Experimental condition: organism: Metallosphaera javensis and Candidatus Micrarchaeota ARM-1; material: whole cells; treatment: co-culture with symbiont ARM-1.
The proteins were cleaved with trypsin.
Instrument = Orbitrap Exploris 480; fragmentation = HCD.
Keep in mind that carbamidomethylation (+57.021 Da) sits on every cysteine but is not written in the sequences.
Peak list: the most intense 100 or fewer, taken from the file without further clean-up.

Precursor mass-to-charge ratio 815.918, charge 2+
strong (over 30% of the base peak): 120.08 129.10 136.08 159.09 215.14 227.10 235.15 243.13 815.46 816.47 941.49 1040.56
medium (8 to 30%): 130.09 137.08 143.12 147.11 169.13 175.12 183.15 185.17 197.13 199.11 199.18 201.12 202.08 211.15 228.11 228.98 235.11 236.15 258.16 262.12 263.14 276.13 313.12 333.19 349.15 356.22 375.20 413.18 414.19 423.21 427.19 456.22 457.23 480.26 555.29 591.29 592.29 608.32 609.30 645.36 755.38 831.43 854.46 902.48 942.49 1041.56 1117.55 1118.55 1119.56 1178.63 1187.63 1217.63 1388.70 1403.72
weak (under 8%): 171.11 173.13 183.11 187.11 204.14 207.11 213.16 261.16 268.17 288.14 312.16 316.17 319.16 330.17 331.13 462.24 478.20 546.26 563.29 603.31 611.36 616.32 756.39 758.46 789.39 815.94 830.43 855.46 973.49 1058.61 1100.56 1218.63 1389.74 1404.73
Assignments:
y1 +K 147.11
y2 +W 333.19
y3 +F 480.26
y4 +Q 608.32
y5 +F 755.38
y6 +V 854.46
y7 +S 941.49
y8 +V 1040.56
y9 +F 1187.63
y11 +SN 1388.70
b2 +IE 243.13
b3 +S 330.17
y1-H2O 129.10
y1-NH3 130.09
y2-NH3 316.17
y7-H2O^2 462.24
b3-H2O 312.16
b4-NH3 427.19
a2 215.14
internal SNF 349.15
internal VFQ 375.20
internal FQF 423.21
immonium F 120.08
immonium W 159.09
y5 iso1 756.39
y6 iso1 855.46
y7 iso1 942.49
y8 iso1 1041.56
Peptide candidates:
- IESNFVSVFQFWK	0.99
Modified residues: none
Matched intensity: 39%
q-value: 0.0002
Order not fixed by the main ion series: I1-E2